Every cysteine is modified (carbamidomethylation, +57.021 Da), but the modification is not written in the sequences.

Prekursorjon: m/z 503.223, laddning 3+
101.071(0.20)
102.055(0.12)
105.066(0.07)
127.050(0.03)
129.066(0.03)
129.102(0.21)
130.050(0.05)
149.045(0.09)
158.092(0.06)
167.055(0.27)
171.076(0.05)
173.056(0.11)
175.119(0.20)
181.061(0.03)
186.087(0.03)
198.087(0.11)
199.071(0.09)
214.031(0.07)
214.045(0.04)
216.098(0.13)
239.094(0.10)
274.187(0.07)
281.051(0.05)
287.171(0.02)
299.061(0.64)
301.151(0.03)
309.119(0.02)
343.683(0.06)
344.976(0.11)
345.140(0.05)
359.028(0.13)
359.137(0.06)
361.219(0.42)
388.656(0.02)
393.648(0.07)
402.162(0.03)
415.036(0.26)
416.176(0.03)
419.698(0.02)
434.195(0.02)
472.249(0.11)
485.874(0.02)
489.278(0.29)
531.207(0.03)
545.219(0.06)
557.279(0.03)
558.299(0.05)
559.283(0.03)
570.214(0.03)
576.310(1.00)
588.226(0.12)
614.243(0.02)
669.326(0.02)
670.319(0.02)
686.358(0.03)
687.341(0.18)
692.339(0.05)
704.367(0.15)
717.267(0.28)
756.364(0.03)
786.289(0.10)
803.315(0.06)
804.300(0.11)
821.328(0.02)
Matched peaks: {"y1": 175.119, "y2": 274.187, "y3": 361.219, "y4": 489.278, "y5": 576.310, "y6": 704.367, "b2": 173.056, "b4": 416.176, "b6": 588.226, "b7": 717.267, "b7^2+": 359.137, "b8": 804.300, "y1-NH3": 158.092, "y4-NH3": 472.249, "y5-H2O": 558.299, "y5-NH3": 559.283, "y6-H2O": 686.358, "y6-NH3": 687.341, "y6-H2O^2+": 343.683, "b6-H2O": 570.214, "b8-H2O": 786.289, "b8-H2O^2+": 393.648, "internal-SQ-H2O": 198.087, "internal-SQ": 216.098, "internal-DKG": 301.151, "internal-ESQ": 345.140, "imm Q": 101.071, "imm E": 102.055}
Leading candidate: GN[Deamidated]DKGDESQSQSVR [very high, 98%]
PTMs: deamidation on N2
Calculated mass: 1506.6546 Da
Matched intensity: 60%
Bonds covered: 10 of 13
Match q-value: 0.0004
Observed mass: 1506.647 Da
Order not shown by the fragments: G1-N2, D3-K4, G5-D6

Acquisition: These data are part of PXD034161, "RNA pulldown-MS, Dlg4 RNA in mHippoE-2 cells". The sample derives from Mus musculus. Digest: trypsin. The instrument in this experiment was Q Exactive HF.